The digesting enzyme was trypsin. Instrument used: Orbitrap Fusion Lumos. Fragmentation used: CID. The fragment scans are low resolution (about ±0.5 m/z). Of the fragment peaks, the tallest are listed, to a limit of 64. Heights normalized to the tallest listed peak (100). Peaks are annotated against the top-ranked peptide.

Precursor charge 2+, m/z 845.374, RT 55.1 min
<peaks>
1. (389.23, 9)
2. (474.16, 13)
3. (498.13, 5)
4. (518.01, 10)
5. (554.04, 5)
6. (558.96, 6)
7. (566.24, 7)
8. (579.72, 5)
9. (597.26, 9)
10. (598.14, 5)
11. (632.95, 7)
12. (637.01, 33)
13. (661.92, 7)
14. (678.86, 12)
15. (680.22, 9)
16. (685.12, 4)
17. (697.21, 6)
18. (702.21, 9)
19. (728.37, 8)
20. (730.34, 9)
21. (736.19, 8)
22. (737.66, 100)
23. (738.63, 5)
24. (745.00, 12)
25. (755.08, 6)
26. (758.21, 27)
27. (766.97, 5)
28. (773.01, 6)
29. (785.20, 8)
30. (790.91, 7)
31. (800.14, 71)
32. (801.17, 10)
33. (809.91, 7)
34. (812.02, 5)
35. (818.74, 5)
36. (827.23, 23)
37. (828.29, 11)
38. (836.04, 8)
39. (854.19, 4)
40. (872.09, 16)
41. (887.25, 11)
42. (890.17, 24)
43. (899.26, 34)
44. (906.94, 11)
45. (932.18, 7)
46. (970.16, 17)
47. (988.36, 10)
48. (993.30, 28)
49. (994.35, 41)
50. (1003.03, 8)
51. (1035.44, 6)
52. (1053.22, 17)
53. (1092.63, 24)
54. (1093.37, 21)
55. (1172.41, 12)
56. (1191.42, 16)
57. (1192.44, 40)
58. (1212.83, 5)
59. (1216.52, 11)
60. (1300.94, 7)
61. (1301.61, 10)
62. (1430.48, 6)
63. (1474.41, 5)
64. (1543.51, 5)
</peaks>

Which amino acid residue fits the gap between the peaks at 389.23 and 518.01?
Between the peaks lies a gap of 128.78, matching glutamate (E), for which the residue mass is 129.04.

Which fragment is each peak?
y3 at 474.16 | y4 at 637.01 | y5 at 800.14 | y6 at 899.26 | y7 at 970.16 | y9 at 1172.41 | y10 at 1301.61 | b4 at 389.23 | b5 at 518.01 | b6 at 632.95 | b9 at 890.17 | b10 at 1053.22 | b11 at 1216.52 | y12-H2O++ at 736.19 | b7-H2O at 702.21 | b10-H2O at 1035.44 | y5 M+1 at 801.17

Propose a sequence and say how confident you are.
- SLTSEDSAVYYC[Nethylmaleimide]AR (prob. 0.99)

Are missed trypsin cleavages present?
No site was missed.